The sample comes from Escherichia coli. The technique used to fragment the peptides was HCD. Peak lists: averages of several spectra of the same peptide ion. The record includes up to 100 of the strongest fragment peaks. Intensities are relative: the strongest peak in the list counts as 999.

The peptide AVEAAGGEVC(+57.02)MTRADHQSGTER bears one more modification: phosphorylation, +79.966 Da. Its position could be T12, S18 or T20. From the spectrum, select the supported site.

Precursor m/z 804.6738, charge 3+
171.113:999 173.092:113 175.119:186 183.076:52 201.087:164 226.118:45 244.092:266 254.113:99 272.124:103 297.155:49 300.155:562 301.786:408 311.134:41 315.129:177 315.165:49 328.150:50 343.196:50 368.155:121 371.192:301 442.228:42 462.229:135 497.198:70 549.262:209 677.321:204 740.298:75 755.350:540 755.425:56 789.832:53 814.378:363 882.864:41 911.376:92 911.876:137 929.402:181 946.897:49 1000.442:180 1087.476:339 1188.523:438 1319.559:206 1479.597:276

The location is T12: AVEAAGGEVC(+57.02)MT(+79.97)RADHQSGTER. Agreement with y5 at 549.262, y6 at 677.321 and y7 at 814.378 is found for T12 but not for S18. What is seen for y5 at 549.262, y6 at 677.321 and y7 at 814.378 fits T12 and does not fit T20.

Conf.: 99%
Identified fragments: 171.113 = b2, 173.092 = internal-EA-CO, 175.119 = y1, 183.076 = internal-EA-H2O, 201.087 = internal-EA, 244.092 = internal-GGE, 254.113 = internal-EAA-H2O, 272.124 = internal-EAA, 300.155 = b3, 315.129 = internal-AGGE, 343.196 = a4, 371.192 = b4, 442.228 = b5, 462.229 = y4, 549.262 = y5, 677.321 = y6, 814.378 = y7, 929.402 = y8, 1000.442 = y9